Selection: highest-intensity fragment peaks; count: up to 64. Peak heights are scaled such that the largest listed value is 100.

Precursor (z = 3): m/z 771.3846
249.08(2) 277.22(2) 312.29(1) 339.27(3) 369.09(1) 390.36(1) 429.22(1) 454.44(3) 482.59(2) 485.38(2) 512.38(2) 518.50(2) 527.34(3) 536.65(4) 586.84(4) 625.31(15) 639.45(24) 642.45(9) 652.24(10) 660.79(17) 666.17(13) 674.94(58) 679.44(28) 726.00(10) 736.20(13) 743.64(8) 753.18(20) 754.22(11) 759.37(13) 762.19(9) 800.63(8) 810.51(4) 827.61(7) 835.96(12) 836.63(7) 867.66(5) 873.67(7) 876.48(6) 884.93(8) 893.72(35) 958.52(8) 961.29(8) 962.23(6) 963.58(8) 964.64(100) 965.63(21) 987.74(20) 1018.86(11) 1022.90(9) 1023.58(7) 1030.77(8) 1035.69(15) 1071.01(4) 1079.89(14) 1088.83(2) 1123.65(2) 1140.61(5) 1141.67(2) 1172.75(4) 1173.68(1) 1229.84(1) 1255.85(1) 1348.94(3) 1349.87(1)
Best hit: FENK[Label:13C(6)15N(2)]DANGQQHAPGWGLDALK[Label:13C(6)15N(2)]
Confidence: high
PTMs: a heavy SILAC label on K4 and a heavy SILAC label on K21 | Chemical formula: C89[13C]12H150N26[15N]4O32 | Mass error: +0.1 ppm | Bonds covered: 14 of 20 | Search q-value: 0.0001 | Residues the ladder does not order: F1-E2, N3-K4, G8-Q10, G14-G16
Fragment assignments:
964.64	y9
674.94	b12^2
893.72	y17^2
679.44	y19^3
639.45	b11^2
965.63	y9 iso1
987.74	b18^2
1035.69	y10
625.31	b5-NH3
1079.89	b20^2
666.17	b12-H2O^2
835.96	y16^2 or b15-H2O^2
1018.86	y19^2
642.45	b5
1022.90	b19^2
743.64	y14^2
800.63	y15^2
873.67	b16^2
867.66	y8
1140.61	b10
586.84	y11^2
1172.75	y11
339.27	y3
527.34	b4
1348.94	b12
454.44	y4
1141.67	b10 iso1
518.50	y10^2
277.22	b2
1349.87	b12 iso1
1173.68	y11 iso1

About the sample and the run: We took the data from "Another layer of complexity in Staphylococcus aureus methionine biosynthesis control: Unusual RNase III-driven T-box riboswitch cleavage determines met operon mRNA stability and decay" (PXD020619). The sample was sourced from Staphylococcus aureus subsp. aureus str. Newman. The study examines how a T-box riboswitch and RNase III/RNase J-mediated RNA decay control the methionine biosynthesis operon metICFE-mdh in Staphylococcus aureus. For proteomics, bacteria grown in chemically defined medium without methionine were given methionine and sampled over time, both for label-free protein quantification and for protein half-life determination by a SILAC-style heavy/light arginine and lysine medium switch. Conditions of this sample: strain: Newman; material: cells; medium: chemically defined medium without methionine; treatment: methionine addition after methionine deprivation; dose: 10 mM methionine. The enzyme used for digestion was trypsin. MS2 resolution: low (0.5 m/z tolerance).